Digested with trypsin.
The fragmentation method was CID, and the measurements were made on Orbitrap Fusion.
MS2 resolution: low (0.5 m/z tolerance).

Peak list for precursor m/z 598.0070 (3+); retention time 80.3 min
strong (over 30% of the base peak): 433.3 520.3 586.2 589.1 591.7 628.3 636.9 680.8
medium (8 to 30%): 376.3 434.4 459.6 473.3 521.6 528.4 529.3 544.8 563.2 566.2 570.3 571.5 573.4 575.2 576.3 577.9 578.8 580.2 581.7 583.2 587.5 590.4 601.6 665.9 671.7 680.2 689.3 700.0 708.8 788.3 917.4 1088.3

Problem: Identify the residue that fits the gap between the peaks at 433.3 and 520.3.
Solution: A residue mass of 87.0, that of serine (S), matches the observed gap of 87.0.

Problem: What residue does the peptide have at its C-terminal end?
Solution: It is lysine (K).

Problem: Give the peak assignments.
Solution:
| m/z | ion |
|---|---|
| 376.3 | y1 +K[TMT6plex] |
| 433.3 | y2 +G |
| 520.3 | y3 +S |
| 529.3 | b3 +[TMT6plex]-SVI |
| 788.3 | b5 +C[Carbamidomethyl]V |
| 917.4 | b6 +E |
| 459.6 | b6^2 |
| 544.8 | b8^2 +GN |
| 601.6 | b9^2 +I |
| 636.9 | b10^2 +A |
| 680.8 | b11^2 +S |
| 708.8 | b12^2 +G |
| 573.4 | y4-H2O |
| 700.0 | b12-H2O^2 |
| 689.3 | b4 or y11^2 |
| 434.4 | y2+i |

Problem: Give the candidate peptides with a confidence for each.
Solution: [TMT6plex]-SVIC[Carbamidomethyl]VEGNIASGK[TMT6plex]
Conf.: high
Other possibilities: none found

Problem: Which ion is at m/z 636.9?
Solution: At m/z 636.9 the ion is b10^2, which denotes the first 10 residues (SVICVEGNIA), charge 2+.